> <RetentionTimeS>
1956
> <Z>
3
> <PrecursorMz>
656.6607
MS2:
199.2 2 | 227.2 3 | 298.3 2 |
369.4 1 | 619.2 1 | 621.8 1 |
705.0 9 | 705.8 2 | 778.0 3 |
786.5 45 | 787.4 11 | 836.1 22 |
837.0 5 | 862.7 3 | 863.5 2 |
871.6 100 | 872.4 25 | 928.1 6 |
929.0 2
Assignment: ILAVYSNNDNKESNTSAK, probability 90%
Mods: none
Elemental formula: C82H134N24O32
Intensity explained: 77%
Backbone bonds with an ion: 5 of 17
Organism: Drosophila melanogaster
Order not fixed by the main ion series: S6-K18
Matched peaks: y16^2 871.6 | y14^2 786.5 | y15^2 836.1 | y13^2 705.0 | y17^2 928.1 | b2 227.2 | b3 298.3

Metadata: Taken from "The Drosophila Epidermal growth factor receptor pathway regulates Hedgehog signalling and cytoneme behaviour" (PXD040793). The sample was sourced from Drosophila melanogaster. The digesting enzyme was trypsin. Mass spectrometer: LTQ Orbitrap Velos. Fragmentation method: CID. Fragment masses are of low resolution, good to about 0.5 m/z.